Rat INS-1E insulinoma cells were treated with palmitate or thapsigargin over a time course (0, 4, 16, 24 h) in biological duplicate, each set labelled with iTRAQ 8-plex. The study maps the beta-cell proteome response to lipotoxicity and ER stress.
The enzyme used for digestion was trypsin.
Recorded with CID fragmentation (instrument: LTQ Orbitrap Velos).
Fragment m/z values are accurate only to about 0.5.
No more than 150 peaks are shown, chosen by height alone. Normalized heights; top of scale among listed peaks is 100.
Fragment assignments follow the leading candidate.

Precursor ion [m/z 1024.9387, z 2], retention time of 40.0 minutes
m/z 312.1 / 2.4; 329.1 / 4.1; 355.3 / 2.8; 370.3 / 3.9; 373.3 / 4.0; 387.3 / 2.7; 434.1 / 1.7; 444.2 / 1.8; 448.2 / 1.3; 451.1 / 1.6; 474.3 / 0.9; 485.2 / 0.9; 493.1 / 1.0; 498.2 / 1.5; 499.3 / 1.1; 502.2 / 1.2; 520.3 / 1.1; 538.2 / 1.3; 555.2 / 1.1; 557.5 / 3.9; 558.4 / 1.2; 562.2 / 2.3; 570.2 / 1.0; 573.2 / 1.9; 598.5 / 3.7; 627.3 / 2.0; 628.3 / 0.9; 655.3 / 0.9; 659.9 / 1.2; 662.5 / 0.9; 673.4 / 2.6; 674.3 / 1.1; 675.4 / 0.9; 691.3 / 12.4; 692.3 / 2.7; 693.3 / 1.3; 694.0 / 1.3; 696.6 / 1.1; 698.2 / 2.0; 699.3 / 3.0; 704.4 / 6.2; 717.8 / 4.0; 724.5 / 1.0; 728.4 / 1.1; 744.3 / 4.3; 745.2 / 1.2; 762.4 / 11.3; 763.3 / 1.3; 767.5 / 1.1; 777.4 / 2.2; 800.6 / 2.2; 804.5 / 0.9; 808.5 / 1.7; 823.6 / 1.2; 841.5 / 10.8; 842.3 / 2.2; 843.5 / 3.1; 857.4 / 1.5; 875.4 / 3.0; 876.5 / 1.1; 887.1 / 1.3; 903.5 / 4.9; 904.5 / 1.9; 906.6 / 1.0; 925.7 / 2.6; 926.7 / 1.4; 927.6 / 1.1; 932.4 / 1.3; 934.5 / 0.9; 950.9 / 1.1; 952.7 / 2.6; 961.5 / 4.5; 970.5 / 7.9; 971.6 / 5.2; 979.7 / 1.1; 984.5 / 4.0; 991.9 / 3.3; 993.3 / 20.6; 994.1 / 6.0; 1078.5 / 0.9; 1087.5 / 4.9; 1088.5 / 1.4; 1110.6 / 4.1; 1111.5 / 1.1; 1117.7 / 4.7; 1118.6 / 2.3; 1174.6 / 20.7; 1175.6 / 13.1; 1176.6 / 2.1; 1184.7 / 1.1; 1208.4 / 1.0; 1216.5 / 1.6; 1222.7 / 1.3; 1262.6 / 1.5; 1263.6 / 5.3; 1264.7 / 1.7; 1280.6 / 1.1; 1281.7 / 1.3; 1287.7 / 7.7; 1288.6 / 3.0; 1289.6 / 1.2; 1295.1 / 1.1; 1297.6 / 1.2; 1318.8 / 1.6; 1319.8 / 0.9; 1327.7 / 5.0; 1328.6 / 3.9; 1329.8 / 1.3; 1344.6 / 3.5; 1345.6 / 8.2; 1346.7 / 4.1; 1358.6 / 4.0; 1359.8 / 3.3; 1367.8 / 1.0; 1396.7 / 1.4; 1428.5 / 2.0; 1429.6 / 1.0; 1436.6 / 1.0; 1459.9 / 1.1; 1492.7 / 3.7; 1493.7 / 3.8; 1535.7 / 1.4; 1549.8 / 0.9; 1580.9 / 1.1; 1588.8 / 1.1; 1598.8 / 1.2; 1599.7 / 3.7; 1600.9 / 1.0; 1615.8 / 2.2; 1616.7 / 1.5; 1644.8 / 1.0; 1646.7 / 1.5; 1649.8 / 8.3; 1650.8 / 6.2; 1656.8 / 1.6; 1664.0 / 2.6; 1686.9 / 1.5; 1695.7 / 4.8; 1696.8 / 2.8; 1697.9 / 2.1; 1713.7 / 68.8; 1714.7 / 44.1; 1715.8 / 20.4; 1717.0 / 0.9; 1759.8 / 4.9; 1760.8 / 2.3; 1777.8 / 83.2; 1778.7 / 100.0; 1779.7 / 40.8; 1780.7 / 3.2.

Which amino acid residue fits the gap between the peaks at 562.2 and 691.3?
Peak-to-peak difference 129.1; matches glutamate (E), residue mass 129.0.

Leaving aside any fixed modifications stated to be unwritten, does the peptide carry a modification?
Yes, acetylation on the N-terminus, oxidation on M1 and oxidation on M12.

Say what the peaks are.
370.3 -> y3-NH3 | 387.3 -> y3 | 562.2 -> b4 | 691.3 -> b5 | 692.3 -> b5 M+1 | 704.4 -> y6 | 744.3 -> b6-H2O | 762.4 -> b6 | 763.3 -> b6 M+1 | 841.5 -> y7 | 842.3 -> y7 M+1 | 875.4 -> b7 | 876.5 -> b7 M+1 | 970.5 -> y8 | 971.6 -> y8 M+1 | 1174.6 -> y10 | 1175.6 -> y10 M+1 | 1287.7 -> y11 | 1288.6 -> y11 M+1 | 1327.7 -> b11-H2O | 1345.6 -> b11 | 1346.7 -> b11 M+1 | 1358.6 -> y12 | 1359.8 -> y12 M+1 | 1492.7 -> b12 | 1493.7 -> b12 M+1 | 1615.8 -> y14 | 1616.7 -> y14 M+1 | 1713.7 -> y15-NH3 | 1714.7 -> y15-NH3 M+1 | 1759.8 -> b15-H2O | 1777.8 -> b15 | 1778.7 -> b15 M+1

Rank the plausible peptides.
[Acetyl]-M[Oxidation]EDQEALGFEHM[Oxidation]GLDPR, 99%

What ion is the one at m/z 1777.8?
m/z 1777.8 is labelled b15, which refers to the first 15 residues (MEDQEALGFEHMGLD), charge 1+.

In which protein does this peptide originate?
Probable ATP-dependent RNA helicase DDX56 (Ddx56, A0A0G2K0E0, Rattus norvegicus), residues 1 to 17.

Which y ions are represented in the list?
y3, y6, y7, y8, y10, y11, y12 and y14.

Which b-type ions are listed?
b4, b5, b6, b7, b11, b12 and b15.